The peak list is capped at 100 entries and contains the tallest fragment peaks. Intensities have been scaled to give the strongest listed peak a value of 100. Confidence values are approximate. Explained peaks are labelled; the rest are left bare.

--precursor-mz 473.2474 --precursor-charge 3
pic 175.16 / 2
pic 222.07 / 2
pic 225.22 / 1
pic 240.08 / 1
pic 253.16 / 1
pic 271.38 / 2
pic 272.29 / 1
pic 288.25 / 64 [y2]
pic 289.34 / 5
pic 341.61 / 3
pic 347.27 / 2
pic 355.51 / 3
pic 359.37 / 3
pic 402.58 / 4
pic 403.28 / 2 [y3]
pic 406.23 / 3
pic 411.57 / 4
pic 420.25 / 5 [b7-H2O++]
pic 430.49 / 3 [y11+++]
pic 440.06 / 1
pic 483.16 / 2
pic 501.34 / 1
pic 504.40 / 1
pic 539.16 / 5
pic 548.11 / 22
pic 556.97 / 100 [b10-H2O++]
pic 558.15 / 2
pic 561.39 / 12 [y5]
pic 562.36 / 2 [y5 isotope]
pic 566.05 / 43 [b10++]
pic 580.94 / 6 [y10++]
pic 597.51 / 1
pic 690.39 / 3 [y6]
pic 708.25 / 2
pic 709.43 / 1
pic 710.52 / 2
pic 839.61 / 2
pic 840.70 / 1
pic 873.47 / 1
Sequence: EKDKNLEGTDIR (confident)
Modifications: none
Theoretical neutral mass: 1416.7209 Da
Intensity explained: 75%
Source protein: DNA topoisomerase 4 subunit B (parE, Q59192)
Organism: Bacillus subtilis
Measured neutral mass: 1416.720 Da
Stretches of unproven order: D3-L6, G8-T9, I11-R12

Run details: Sample source (organism): Bacillus subtilis subsp. subtilis str. 168. Experimental condition: strain: 168; material: cells; medium: LB; extract: anti-FLAG affinity pull-down, in-gel tryptic digest. For digestion, trypsin was used. The measurements were made on Q Exactive Plus. Fragment masses are of low resolution, good to about 0.5 m/z.